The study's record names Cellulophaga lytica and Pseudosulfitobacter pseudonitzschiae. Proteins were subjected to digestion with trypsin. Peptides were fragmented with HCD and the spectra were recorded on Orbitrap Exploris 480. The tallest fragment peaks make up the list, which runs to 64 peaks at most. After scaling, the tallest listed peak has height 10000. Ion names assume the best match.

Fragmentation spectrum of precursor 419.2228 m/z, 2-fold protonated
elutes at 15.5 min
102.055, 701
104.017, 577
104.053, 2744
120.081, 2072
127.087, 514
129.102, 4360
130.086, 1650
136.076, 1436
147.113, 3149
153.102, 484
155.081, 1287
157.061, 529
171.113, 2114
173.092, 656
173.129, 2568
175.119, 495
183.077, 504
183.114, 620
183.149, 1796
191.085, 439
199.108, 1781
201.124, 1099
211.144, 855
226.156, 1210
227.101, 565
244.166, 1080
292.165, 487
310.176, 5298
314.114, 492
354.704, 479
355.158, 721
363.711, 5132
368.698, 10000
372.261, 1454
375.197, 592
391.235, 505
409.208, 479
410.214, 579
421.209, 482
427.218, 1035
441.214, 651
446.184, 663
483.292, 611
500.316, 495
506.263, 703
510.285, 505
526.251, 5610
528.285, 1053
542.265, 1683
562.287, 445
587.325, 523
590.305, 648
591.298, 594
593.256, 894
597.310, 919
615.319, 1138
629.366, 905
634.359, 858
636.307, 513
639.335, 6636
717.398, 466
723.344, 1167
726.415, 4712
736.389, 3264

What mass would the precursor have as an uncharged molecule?
836.431 Da, calculated as (m/z − 1.00728) × 2.

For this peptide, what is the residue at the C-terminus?
Lysine (K).

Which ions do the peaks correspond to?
{"y(1)": 147.113, "y(2)": 310.176, "y(4)": 526.251, "y(5)": 639.335, "y(6)": 736.389, "y(6)++": 368.698, "b(2)": 199.108, "y(1)-H2O": 129.102, "y(1)-NH3": 130.086, "y(2)-H2O": 292.165, "y(3)-H2O": 421.209, "a(2)": 171.113, "p-H2O++": 410.214, "int. LS-CO": 173.129, "int. LS-H2O": 183.114, "int. PL-CO": 183.149, "int. LS": 201.124, "int. PL": 211.144, "int. PLSE": 427.218, "imm E": 102.055, "imm Y": 136.076}

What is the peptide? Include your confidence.
TPLSEYK (0.99)
Apparently also in the isolation window: EAMSLPEQPKK, 3+, precursor 419.89. Ions: y(3) 372.261, y(4) 500.316, y(5) 629.366, y(6) 726.415